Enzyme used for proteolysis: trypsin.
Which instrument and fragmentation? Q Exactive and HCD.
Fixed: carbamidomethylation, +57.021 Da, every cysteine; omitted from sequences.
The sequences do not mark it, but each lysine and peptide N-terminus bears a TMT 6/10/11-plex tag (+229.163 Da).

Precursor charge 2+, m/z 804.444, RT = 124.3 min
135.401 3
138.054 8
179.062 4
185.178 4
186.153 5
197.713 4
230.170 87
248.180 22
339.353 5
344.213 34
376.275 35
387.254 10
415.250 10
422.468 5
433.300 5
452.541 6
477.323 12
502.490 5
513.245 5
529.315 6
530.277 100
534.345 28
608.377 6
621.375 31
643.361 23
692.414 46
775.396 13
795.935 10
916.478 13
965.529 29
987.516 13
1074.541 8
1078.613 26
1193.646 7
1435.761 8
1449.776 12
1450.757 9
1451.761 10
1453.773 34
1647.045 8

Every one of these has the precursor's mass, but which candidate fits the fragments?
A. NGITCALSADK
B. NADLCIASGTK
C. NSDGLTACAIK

B, i.e. NADLCIASGTK. Match counts for b and y ions: 3 for A, 15 for B and 2 for C.

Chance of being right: 99%
Ions assigned:
230.170,whole tag
344.213,b1
376.275,y1
387.254,a2
415.250,b2
477.323,y2
513.245,b3-NH3
530.277,b3
534.345,y3
621.375,y4
643.361,b4
692.414,y5
795.935,parent-NH3²⁺
916.478,b6
965.529,y7
987.516,b7
1074.541,b8
1078.613,y8
1193.646,y9